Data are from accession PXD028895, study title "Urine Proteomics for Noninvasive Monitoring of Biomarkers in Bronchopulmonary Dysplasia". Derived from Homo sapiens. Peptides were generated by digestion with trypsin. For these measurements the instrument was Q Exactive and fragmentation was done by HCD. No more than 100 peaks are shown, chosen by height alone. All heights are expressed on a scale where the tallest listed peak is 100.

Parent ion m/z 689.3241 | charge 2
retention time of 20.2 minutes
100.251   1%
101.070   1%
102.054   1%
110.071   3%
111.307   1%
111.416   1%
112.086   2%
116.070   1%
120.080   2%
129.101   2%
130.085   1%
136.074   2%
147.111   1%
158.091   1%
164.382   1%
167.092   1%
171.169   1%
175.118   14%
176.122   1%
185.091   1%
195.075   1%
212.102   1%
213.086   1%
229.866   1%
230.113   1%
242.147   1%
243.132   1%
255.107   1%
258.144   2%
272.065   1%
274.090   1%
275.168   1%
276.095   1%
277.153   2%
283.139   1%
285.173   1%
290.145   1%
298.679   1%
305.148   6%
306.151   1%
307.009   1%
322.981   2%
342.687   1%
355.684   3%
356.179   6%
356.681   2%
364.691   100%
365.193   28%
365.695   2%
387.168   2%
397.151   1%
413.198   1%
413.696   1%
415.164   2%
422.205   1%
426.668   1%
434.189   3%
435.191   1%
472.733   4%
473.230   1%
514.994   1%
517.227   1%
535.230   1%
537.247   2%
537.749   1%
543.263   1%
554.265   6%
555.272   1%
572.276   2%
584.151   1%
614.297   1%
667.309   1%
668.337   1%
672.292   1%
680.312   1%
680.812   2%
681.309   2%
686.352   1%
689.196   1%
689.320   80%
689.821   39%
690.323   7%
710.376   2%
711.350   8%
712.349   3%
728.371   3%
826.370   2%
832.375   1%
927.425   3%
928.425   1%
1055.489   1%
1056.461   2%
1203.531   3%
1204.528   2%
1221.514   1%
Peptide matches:
* (+27.99)-YIETDPANRDR (confidence 35%)
Assigned peaks: 364.691: y6++; 689.320: parent++; 689.821: parent++ iso1; 365.193: y6++ iso1; 175.118: y1+; 711.350: y6-NH3+; 690.323: parent++ iso2; 305.148: b2+; 554.265: PANRD internal; 356.179: y6-NH3++; 472.733: y8++; 1203.531: b10+; 434.189: b3+; 728.371: y6+; 927.425: y8-NH3+; 355.684: y6-H2O++; 712.349: y6-NH3+ iso1; 1056.461: y9-NH3+; 681.309: parent-NH3++ iso1; 826.370: y7-NH3+; 1204.528: b10+ iso1; 277.153: a2+; 136.074: Imm-Y; 537.247: y9++; 365.695: y6++ iso2; 680.812: parent-NH3++; 710.376: y6-H2O+; 356.681: y6-NH3++ iso1; 112.086: Imm-R-NH3; 614.297: y5-NH3+; 680.312: parent-H2O++; 928.425: y8-NH3+ iso1; 422.205: y7++; 555.272: PANRD internal iso1; 413.198: y7-H2O++; 543.263: y4-NH3+; 243.132: IE internal; 185.091: DP-CO internal; 102.054: Imm-E; 290.145: y2+; 1055.489: y9-H2O+; 306.151: b2+ iso1; 435.191: b3+ iso1; 413.696: y7-H2O++ iso1; 473.230: y8++ iso1; 213.086: DP internal; 517.227: b4-H2O+; 535.230: b4+; 283.139: PAN internal; 158.091: y1-NH3+; 537.749: y9++ iso1; 176.122: y1+ iso1